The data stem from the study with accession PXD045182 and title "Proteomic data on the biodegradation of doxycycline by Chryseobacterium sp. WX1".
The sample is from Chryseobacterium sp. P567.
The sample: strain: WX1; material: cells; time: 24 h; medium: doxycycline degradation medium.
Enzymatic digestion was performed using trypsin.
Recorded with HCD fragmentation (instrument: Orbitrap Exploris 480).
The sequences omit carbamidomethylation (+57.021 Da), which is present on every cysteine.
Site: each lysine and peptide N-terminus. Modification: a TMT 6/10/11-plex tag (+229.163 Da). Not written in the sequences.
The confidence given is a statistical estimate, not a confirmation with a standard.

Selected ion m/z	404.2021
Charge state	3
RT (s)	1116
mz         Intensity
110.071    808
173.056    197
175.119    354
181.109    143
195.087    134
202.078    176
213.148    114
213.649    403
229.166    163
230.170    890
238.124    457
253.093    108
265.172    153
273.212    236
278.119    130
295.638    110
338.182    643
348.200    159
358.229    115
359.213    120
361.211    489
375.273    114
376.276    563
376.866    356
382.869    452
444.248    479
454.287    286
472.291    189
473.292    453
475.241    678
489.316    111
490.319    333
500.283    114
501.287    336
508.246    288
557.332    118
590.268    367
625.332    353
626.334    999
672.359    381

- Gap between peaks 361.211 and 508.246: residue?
  Spacing 147.035 -> methionine (M) with oxidation, residue mass 147.035.

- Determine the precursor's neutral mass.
  1209.584 Da. Working: subtract the proton mass 1.00728 from the m/z, then multiply by 3.

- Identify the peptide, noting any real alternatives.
  MM[+15.9949]LDHYR 99%

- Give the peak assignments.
  110.071 imm H, 175.119 y1, 230.170 whole tag, 238.124 y3(2+), 295.638 y4(2+), 338.182 y2, 361.211 b1, 382.869 precursor-CH4SO(3+), 444.248 b2-CH4SO, 475.241 y3, 508.246 b2, 557.332 b3-CH4SO, 590.268 y4, 672.359 b4-CH4SO

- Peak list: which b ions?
  b1 and b2.

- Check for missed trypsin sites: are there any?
  No missed cleavages.

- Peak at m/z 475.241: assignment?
  The m/z 475.241 peak is y3, meaning the last 3 residues (HYR), charge 1+.

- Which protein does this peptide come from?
  Aldehyde dehydrogenase (EG352_09525, A0AAD0YZX3, Chryseobacterium indologenes), residues 486 to 492 (not unique: other genes encoding it, 5).